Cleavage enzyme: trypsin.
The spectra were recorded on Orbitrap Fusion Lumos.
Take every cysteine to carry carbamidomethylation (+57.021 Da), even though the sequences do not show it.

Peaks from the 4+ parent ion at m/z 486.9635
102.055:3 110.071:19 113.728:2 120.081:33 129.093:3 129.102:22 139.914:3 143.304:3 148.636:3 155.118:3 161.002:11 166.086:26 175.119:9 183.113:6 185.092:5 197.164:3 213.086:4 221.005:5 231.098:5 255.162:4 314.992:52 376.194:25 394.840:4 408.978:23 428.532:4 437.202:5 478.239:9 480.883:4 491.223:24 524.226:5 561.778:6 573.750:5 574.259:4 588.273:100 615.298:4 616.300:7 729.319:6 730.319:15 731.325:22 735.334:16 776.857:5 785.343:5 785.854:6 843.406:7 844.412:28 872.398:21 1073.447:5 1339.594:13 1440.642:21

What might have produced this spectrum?
VM(+15.99)EETGCHIHFPDSNR (secure, 99%)

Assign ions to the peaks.
- imm(E), 102.055
- imm(H), 110.071
- imm(F), 120.081
- y1, 175.119
- b2-CH4SO, 183.113
- int. PD-CO, 185.092
- int. PD, 213.086
- int. ET, 231.098
- y3, 376.194
- y12³⁺, 480.883
- y4, 491.223
- y9²⁺, 561.778
- y5, 588.273
- y6, 735.334
- y13²⁺, 785.343
- y7, 872.398
- b9, 1073.447
- y11, 1339.594
- y12, 1440.642

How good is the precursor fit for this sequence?
theoretical_mz=486.9636; error=-0.3 ppm.

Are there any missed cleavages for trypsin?
No missed cleavages.

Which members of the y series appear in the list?
y1, y3, y4, y5, y6, y7, y9, y11, y12 and y13.

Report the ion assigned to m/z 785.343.
Peak at m/z 785.343, assigned y13²⁺: the last 13 residues (ETGCHIHFPDSNR), charge 2+.